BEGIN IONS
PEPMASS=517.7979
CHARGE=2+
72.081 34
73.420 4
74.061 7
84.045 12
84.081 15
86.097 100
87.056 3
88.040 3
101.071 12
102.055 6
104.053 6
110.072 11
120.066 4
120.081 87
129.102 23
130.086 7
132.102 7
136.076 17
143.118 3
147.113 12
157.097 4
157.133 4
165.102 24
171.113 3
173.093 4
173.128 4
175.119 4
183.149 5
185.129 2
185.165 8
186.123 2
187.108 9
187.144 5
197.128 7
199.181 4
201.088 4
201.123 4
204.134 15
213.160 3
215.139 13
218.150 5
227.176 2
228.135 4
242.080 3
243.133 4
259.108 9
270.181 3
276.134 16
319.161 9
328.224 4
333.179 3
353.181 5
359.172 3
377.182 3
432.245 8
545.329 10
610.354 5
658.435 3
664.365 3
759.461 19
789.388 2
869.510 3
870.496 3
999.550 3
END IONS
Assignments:
y1	147.113
y2	204.134
y3	319.161
y4	432.245
y5	545.329
y7	759.461
b2	276.134
b3	377.182
y1-18	129.102
y1-17	130.086
y2-18	186.123
y2-17	187.108
y8-18	869.510
y8-17	870.496
b2-17	259.108
b3-18	359.172
internal TI-28	187.144
internal TI-18	197.128
internal IL-28	199.181
internal TI	215.139
internal IL	227.176
internal TIL	328.224
immonium T	74.061
immonium Q-17	84.045
immonium K-17	84.081
immonium L/I	86.097
immonium D	88.040
immonium Q	101.071
immonium F	120.081
What it could be:
1) FQTILLDGK (0.99)
Modifications: none
Explained intensity: 67%
Cleavages seen: 7 of 8
Measured neutral mass: 1033.581 Da

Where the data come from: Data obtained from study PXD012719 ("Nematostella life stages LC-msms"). Organism of origin: Nematostella vectensis. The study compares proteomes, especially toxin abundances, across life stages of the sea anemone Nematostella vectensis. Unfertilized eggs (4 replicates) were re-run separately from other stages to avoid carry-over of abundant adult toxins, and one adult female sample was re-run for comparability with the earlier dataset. Proteins were cut into peptides with trypsin. Mass spectrometer: Q Exactive. The software merged each recognised isotope cluster into one peak at charge 1.